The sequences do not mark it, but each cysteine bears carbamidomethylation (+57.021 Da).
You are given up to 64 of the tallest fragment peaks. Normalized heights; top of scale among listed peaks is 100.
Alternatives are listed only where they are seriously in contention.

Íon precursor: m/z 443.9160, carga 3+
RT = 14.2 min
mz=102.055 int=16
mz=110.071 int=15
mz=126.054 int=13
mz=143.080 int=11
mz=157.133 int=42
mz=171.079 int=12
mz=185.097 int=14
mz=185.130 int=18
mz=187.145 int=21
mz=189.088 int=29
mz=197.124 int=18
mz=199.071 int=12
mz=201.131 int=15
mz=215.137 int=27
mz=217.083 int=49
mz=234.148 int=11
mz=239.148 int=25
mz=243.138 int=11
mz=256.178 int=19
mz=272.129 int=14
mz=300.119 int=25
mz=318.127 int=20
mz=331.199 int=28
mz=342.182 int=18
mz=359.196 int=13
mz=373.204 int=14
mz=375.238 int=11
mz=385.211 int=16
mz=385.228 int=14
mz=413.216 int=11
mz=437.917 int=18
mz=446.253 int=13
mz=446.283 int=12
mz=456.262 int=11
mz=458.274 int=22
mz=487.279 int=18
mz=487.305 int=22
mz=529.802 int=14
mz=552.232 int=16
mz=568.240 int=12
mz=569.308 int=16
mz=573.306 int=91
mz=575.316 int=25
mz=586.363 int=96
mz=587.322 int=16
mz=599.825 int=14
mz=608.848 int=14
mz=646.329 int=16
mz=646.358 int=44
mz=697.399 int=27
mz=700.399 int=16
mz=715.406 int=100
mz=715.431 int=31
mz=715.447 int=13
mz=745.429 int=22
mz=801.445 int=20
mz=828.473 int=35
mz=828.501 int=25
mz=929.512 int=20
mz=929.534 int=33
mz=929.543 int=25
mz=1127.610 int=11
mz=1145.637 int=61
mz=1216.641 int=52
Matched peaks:
mz,ion
102.055,immonium E
157.133,a2
185.097,internal-PS
185.130,b2
187.145,internal-TL-CO
189.088,internal-SE-CO
199.071,internal-SE-H2O
215.137,internal-TL
217.083,internal-SE
234.148,y2
243.138,internal-LE
256.178,internal-VR
300.119,internal-SET-H2O
318.127,internal-SET
331.199,y3
385.228,internal-EVR
437.917,precursor-H2O 3+
456.262,y8-H2O 2+
487.305,y4
529.802,y9 2+
573.306,y10 2+
586.363,y5
599.825,y11-H2O 2+
608.848,y11 2+
697.399,y6-H2O
715.406,y6
828.501,y7
929.543,y8
1127.610,y10-H2O
1145.637,y10
1216.641,y11
First choice: LASETLEVRPSK, firm, 99%
Modified residues: none
Calculated mass: 1328.7300 Da
Share of listed intensity explained: 61%
Backbone bonds with an ion: 10 of 11
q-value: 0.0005
Precursor neutral mass: 1328.726 Da
Order taken from the database: S11-K12

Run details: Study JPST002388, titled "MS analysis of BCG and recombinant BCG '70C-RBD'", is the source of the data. The study checks expression of a recombinant fusion protein (MPB70 C-terminal region with the SARS-CoV-2 spike receptor-binding domain) in Mycobacterium bovis BCG. Culture filtrate and cell lysate of parental BCG and recombinant BCG 70C-RBD were separated by SDS-PAGE, and bands near 40 and 60 kDa were analysed by LC-MS/MS. Sample details: organism: Mycobacterium bovis BCG; medium: Sauton medium; extract: SDS-PAGE gel band, in-gel trypsin digest. Enzymatic digestion was performed using trypsin. These spectra were measured on TripleTOF 5600.